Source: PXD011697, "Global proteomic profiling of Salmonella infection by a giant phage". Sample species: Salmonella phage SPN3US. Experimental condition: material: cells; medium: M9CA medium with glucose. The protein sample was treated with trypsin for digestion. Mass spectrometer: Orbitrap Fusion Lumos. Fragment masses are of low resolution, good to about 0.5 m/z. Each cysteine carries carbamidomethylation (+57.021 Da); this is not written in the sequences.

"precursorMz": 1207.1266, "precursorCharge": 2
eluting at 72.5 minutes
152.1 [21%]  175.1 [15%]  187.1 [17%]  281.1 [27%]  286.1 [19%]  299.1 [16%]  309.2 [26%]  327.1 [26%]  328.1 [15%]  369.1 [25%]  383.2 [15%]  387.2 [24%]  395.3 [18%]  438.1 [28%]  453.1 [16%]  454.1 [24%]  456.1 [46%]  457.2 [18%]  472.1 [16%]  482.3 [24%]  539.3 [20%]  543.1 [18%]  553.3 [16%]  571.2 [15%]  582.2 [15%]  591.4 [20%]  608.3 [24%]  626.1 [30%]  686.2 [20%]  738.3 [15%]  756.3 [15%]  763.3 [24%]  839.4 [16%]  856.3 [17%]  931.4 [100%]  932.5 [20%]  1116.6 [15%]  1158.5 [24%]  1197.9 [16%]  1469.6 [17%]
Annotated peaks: 591.4 -> y(5) | 763.3 -> y(7) | 931.4 -> y(9) | 1158.5 -> y(12) | 187.1 -> b(2) | 286.1 -> b(3) | 387.2 -> b(4) | 571.2 -> b(6) | 756.3 -> b(9) | 369.1 -> b(4)-H2O | 482.3 -> b(5)-H2O | 553.3 -> b(6)-H2O | 738.3 -> b(9)-H2O | 839.4 -> b(10)-H2O | 1197.9 -> p-H2O^2 | 932.5 -> y(9)+i
Proposed sequence: GEVTLAGGATSPLTGGLPATATEDVK 90%
Formula: C103H173N27O39
Precursor mass error: +0.1 ppm
Intensity explained: 44%
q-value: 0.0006
Neutral mass: 2412.239 Da